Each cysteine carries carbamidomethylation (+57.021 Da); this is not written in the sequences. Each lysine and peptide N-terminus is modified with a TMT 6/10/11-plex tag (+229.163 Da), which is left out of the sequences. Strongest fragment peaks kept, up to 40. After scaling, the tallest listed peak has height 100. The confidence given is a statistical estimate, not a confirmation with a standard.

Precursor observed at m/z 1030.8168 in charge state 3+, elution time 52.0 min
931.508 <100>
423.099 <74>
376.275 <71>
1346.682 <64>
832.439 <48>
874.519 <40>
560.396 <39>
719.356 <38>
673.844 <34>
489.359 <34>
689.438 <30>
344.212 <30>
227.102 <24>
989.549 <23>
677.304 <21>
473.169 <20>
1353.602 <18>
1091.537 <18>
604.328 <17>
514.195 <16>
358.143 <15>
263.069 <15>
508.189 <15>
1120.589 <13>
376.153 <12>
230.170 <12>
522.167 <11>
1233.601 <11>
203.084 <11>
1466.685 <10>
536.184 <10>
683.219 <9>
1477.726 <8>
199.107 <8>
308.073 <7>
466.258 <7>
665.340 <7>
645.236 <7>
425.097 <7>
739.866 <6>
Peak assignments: y1 +K at 376.275; y2 +L at 489.359; y3 +A at 560.396; y4 +E at 689.438; y6 +GQ at 874.519; y7 +D at 989.549; y8 +M at 1120.589; y10 +PE at 1346.682; y10++ at 673.844; y11 +M at 1477.726; b1 +N at 344.212; b3 +PY at 604.328; b4 +D at 719.356; b5 +L at 832.439; b6 +V at 931.508; b7 +C at 1091.537; b9 +M[+15.9949]D at 1353.602; b10 +I at 1466.685; internal PE-CO at 199.107; internal PE at 227.102; internal M[+15.9949]D at 263.069; internal CM[+15.9949] at 308.073; internal MPE at 358.143; internal PYD at 376.153; internal CM[+15.9949]D at 423.099; internal PEMD at 473.169; internal VCM[+15.9949]D at 522.167; internal CM[+15.9949]DI at 536.184; tag ion at 230.170
Likeliest peptide: NPYDLVCM[+15.9949]DIM[+15.9949]MPEMDGQEALK, probability 0.80 / NPYDLVCM[+15.9949]DIMM[+15.9949]PEMDGQEALK, probability 0.20
The peaks do not settle the modification site.
Source protein: Response regulator (DQK91_01115, A0A6P1ZPW9)
Observed mass: 3089.429 Da

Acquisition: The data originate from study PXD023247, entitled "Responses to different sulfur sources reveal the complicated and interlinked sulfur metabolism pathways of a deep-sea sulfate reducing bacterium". organism=Oceanidesulfovibrio marinus. Experimental condition: run type: fraction series; strain: CS1; material: cells. Peptides were generated by digestion with trypsin. MS2 spectra: HCD, acquired on Q Exactive Plus.